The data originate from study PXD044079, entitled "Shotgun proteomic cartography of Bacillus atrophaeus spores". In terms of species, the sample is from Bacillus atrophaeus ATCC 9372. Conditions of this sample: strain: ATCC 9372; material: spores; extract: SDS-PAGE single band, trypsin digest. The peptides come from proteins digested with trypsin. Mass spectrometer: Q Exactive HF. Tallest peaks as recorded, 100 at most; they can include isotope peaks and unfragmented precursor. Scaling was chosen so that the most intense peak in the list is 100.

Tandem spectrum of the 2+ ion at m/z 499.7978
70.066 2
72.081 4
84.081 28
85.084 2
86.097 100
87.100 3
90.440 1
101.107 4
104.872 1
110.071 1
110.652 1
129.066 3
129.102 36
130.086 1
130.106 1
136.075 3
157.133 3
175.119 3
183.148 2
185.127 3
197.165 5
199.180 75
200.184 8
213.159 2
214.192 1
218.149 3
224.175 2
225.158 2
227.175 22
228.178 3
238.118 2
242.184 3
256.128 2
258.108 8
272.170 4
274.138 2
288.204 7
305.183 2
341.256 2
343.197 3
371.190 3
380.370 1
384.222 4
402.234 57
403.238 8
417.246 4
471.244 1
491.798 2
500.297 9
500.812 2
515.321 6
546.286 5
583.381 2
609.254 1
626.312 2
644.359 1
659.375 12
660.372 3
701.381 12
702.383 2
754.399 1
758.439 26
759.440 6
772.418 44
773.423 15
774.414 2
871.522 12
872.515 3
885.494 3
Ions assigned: 70.066 [immonium P] | 84.081 [immonium K-17] | 85.084 [immonium K-17 M+1] | 86.097 [immonium L/I] | 87.100 [immonium L/I M+1] | 101.107 [immonium K] | 129.066 [internal AG] | 129.102 [y1-18] | 130.086 [y1-17] | 130.106 [y1-18 M+1] | 157.133 [internal IA-28] | 185.127 [internal IA] | 199.180 [a2] | 200.184 [a2 M+1] | 218.149 [y2] | 227.175 [b2] | 228.178 [b2 M+1] | 238.118 [internal PSA-18] | 256.128 [internal PSA] | 258.108 [internal AGE] | 305.183 [y3] | 371.190 [internal IAGE] | 384.222 [y4-18] | 402.234 [y4] | 403.238 [y4 M+1] | 515.321 [y5] | 644.359 [y6] | 701.381 [y7] | 702.383 [y7 M+1] | 754.399 [y8-18] | 772.418 [y8] | 773.423 [y8 M+1] | 885.494 [y9]
Hits:
1) IIAGEIPSAK (0.99)
Modifications: none
Chemical formula: C45H79N11O14
Monoisotopic mass: 997.5808 Da
Mass error: +0.3 ppm
Bond coverage: 8 of 9
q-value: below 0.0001
Taxon: Bacillus atrophaeus
Precursor neutral mass: 997.581 Da
Residues whose order the peaks leave open: A9-K10
Probable co-eluting peptide: KLVLEEIR/2 at m/z 500.31, with 175.119 [y1] | 242.184 [b2] | 288.204 [y2] | 341.256 [b3] | 417.246 [y3] | 546.286 [y4] | 583.381 [b5] | 659.375 [y5] | 758.439 [y6] | 871.522 [y7]